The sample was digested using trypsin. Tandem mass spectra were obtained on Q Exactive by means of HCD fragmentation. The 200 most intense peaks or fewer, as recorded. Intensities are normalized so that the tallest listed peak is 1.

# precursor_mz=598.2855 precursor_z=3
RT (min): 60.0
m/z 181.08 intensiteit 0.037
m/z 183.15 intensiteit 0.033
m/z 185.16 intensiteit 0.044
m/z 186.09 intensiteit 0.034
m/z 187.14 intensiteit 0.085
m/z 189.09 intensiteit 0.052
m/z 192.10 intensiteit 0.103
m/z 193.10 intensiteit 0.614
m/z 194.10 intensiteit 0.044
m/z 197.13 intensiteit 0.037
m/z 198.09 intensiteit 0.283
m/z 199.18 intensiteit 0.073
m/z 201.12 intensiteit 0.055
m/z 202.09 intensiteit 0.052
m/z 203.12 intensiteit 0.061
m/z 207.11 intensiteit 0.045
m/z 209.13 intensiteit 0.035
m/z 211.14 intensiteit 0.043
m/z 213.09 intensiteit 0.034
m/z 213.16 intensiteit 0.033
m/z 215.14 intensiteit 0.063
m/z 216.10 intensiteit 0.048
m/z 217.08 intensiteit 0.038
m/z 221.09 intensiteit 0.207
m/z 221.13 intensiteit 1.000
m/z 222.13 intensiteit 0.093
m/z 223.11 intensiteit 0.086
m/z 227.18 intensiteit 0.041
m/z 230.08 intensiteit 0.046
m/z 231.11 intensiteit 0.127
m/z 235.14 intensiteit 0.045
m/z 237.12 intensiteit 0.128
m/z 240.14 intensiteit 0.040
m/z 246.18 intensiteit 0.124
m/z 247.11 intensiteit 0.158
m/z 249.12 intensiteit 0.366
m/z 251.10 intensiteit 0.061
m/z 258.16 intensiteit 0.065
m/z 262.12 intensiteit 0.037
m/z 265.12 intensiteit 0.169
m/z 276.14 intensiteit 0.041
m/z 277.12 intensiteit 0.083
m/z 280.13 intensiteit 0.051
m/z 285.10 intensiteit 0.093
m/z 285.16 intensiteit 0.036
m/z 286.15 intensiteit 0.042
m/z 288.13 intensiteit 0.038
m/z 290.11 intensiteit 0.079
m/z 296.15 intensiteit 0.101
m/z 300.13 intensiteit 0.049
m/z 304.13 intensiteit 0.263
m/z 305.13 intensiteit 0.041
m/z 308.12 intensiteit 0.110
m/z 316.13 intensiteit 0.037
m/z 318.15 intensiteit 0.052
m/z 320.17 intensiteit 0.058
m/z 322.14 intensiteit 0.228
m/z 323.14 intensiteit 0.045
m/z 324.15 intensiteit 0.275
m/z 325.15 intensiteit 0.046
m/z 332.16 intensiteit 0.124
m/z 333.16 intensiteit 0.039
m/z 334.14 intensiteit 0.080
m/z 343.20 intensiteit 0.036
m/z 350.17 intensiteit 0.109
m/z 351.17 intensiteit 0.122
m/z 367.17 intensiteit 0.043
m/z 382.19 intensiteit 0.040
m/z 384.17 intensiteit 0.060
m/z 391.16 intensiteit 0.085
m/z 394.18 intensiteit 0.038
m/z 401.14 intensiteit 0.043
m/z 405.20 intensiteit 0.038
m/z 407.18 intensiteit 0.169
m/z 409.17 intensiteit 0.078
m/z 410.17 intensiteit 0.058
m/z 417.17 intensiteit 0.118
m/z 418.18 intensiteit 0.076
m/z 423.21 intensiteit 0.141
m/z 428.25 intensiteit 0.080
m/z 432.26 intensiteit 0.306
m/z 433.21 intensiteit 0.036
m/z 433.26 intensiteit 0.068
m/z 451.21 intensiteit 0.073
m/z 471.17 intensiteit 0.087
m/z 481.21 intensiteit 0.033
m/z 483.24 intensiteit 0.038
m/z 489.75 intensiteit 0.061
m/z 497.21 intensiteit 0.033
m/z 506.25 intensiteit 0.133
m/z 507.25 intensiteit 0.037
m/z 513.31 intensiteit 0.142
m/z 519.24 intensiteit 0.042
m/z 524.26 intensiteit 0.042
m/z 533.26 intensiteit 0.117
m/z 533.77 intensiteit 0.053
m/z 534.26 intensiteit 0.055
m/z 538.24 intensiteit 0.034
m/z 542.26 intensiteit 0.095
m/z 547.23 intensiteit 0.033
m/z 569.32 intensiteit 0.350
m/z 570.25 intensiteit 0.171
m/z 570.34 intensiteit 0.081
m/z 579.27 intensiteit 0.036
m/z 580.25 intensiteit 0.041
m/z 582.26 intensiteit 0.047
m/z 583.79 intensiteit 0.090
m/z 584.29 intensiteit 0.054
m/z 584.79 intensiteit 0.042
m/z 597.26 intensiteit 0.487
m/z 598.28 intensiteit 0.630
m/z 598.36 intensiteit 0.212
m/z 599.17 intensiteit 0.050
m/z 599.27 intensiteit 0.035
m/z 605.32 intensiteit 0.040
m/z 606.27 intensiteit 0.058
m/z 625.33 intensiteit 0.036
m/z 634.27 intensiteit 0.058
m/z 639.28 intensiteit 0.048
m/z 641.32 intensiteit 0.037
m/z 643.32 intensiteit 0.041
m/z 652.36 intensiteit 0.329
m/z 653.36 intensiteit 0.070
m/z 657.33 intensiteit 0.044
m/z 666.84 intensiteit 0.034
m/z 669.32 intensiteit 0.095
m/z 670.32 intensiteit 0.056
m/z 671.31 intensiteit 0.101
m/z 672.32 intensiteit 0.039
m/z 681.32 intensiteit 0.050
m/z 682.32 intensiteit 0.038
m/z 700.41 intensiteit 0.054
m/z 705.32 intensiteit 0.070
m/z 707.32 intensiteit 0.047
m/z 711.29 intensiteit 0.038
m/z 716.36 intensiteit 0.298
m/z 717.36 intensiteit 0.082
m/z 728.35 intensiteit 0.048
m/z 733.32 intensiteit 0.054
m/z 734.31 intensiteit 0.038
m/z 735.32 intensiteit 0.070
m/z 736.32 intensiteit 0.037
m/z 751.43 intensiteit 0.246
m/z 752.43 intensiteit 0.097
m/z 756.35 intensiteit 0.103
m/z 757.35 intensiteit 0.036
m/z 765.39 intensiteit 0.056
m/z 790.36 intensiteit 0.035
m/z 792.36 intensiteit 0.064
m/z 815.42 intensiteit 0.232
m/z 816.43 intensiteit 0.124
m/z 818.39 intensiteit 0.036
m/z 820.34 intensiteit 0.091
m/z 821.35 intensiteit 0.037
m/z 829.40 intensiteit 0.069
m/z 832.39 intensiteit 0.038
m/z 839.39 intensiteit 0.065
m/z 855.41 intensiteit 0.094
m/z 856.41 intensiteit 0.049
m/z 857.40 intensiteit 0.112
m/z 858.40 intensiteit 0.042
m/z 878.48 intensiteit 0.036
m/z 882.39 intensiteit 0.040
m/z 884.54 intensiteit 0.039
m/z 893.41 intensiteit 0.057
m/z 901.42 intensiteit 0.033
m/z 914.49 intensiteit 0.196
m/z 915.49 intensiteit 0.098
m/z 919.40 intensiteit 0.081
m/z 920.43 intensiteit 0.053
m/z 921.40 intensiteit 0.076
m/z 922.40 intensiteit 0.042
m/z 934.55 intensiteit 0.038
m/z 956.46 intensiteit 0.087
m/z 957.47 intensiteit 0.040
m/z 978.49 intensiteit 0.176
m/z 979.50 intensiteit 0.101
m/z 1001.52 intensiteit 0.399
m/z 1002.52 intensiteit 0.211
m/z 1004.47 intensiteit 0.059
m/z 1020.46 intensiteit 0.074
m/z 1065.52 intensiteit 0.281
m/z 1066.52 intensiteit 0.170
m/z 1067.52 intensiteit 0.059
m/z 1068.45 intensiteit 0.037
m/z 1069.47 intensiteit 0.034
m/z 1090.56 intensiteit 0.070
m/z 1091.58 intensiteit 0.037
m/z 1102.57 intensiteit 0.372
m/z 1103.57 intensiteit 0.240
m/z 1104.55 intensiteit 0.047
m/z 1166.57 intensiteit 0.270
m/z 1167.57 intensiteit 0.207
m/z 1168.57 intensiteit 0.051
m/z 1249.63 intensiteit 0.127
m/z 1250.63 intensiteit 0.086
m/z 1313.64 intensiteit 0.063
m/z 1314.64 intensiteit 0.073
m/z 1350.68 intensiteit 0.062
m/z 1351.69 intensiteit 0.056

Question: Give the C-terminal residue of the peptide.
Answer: K, lysine.

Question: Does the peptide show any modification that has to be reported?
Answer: Affirmative: oxidation on M11.

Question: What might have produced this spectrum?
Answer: ASGYTFTSYVM[Oxidation]HWVK
Confidence in the match: very high

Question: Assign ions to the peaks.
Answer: 1001.52 is y(8)-CH4SO, 1102.57 is y(9)-CH4SO, 569.32 is y(4), 652.36 is y(5)-CH4SO, 432.26 is y(3), 716.36 is y(5), 198.09 is b(3)-H2O, 1065.52 is y(8), 1166.57 is y(9), 304.13 is GYT-H2O internal, 751.43 is y(6)-CH4SO, 1103.57 is y(9)-CH4SO iso1, 815.42 is y(6), 322.14 is GYT internal, 1002.52 is y(8)-CH4SO iso1, 1167.57 is y(9) iso1, 914.49 is y(7)-CH4SO, 978.49 is y(7), 570.25 is VM[Oxidation]HW internal, 1066.52 is y(8) iso1, 423.21 is HWV internal, 1249.63 is y(10)-CH4SO, 246.18 is y(2), 816.43 is y(6) iso1, 533.26 is y(8)++, 308.12 is SGY internal, 350.17 is y(5)-NH3++, 979.50 is y(7) iso1, 915.49 is y(7)-CH4SO iso1, 752.43 is y(6)-CH4SO iso1, 583.79 is y(9)++, 1250.63 is y(10)-CH4SO iso1, 717.36 is y(5) iso1, 290.11 is SGY-H2O internal, 409.17 is SGYT internal, 1314.64 is y(10) iso1, 653.36 is y(5)-CH4SO iso1, 433.26 is y(3) iso1, 1313.64 is y(10), 1350.68 is y(11)-CH4SO, 489.75 is y(7)++, 384.17 is VM[Oxidation]H internal, 1067.52 is y(8) iso2, 410.17 is YVM[Oxidation] internal, 1351.69 is y(11)-CH4SO iso1, 584.29 is y(9)++ iso1, 533.77 is y(8)++ iso1, 1168.57 is y(9) iso2, 216.10 is b(3), 323.14 is GYT internal iso1, 657.33 is y(10)++, 524.26 is y(8)-H2O++, 584.79 is y(9)++ iso2, 305.13 is GYT-H2O internal iso1, 285.16 is y(4)++, 497.21 is SYVM[Oxidation] internal, 547.23 is YVM[Oxidation]H internal

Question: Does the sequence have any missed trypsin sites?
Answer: The peptide contains none.

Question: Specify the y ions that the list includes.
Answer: y2, y3, y4, y5, y6, y7, y8, y9 and y10.